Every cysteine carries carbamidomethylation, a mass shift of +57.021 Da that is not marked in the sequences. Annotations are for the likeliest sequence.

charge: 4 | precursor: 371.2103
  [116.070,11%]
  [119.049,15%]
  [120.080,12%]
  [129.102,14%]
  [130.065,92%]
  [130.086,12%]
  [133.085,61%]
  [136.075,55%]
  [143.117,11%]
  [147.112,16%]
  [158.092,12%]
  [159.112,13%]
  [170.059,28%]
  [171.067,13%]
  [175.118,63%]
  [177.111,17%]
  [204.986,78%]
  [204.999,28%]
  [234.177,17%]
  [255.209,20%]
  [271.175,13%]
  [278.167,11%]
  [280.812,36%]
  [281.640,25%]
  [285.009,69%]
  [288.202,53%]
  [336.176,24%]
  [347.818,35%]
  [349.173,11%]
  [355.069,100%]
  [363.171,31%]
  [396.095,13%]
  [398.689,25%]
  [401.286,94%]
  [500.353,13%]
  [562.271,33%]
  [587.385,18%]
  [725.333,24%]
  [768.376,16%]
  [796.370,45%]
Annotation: y1 +R (175.118) | y2 +L (288.202) | y3 +L (401.286) | y4 +V (500.353) | y5 +S (587.385) | b2 +[Acetyl]-RH (336.176) | b4 +PE (562.271) | b4^2 (281.640) | b5 +Y (725.333) | b5^2 (363.171) | b6 +A (796.370) | b6^2 (398.689) | y1-NH3 (158.092) | y2-NH3 (271.175) | a6 (768.376) | Y immonium (136.075)
Best hit: [Acetyl]-RHPEYAVSVLLR
ID confidence: strong
Mods: acetylation on the N-terminus
Precursor error: -2.0 ppm
Bond coverage: 9 of 11
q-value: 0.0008
Organism: Bos taurus
Measured neutral mass: 1480.812 Da
Order not fixed by the main ion series: R1-H2, P3-E4

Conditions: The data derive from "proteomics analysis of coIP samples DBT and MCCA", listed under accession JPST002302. Species: Mus musculus. Sample conditions: treatment: anti-DBT antibody pull-down. The sample was digested using trypsin. Spectra were recorded on Q Exactive using HCD fragmentation.